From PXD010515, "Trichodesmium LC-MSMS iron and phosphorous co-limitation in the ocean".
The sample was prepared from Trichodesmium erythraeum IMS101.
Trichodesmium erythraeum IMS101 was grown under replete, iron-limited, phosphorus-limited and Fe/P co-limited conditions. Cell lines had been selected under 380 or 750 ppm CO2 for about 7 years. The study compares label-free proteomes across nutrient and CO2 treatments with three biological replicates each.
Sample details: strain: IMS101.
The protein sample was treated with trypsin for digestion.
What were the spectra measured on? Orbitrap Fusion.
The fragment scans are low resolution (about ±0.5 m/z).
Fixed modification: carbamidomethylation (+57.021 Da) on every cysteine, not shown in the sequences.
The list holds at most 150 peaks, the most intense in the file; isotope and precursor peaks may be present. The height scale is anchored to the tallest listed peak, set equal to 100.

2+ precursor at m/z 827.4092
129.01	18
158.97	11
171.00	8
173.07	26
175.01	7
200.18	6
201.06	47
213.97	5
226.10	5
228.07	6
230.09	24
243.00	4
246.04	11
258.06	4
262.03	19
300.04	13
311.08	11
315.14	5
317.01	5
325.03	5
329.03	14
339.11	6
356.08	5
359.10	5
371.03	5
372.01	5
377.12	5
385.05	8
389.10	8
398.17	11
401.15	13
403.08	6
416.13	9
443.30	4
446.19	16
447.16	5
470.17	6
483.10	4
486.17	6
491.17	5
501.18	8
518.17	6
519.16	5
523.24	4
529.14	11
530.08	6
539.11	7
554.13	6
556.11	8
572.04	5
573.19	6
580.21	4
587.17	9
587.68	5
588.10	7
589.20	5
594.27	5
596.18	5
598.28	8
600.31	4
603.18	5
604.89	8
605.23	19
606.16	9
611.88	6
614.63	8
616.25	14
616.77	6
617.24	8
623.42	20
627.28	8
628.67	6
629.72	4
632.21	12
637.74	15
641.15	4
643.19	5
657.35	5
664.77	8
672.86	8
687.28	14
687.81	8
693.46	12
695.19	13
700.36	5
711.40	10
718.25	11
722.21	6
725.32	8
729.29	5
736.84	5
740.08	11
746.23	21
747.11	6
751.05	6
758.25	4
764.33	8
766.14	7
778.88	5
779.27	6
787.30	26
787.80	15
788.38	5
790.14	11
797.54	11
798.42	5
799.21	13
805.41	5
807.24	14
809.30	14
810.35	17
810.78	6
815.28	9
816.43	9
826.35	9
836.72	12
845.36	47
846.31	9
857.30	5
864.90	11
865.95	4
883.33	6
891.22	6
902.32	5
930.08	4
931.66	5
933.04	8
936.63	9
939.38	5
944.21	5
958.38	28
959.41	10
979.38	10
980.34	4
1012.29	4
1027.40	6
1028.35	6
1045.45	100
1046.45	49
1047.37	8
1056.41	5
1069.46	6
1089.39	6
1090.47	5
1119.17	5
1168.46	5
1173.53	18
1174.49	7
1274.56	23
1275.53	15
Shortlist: {"TGTSSIQNFLSENQK": 0.90}
Modifications: none; Molecular formula: C69H112N20O27; Bonds covered: 6 of 14; Protein match: Glycoside hydrolase family 42 N-terminal domain-containing protein (Tery_4433, Q10WF4); Taxon: Trichodesmium erythraeum; Stretches of unproven order: T1-G2, T3-Q7, N8-F9, N13-K15
Peak identities: 605.23 y5, 129.01 y1-H2O, 329.03 b4-H2O, 529.14 b6-H2O, 158.97 b2, 718.25 y6, 979.38 y8, 416.13 b5-H2O, 606.16 y5 13C, 936.63 b9, 501.18 y4-NH3, 389.10 y3, 518.17 y4, 657.35 b7-H2O, 700.36 y6-H2O, 980.34 y8 13C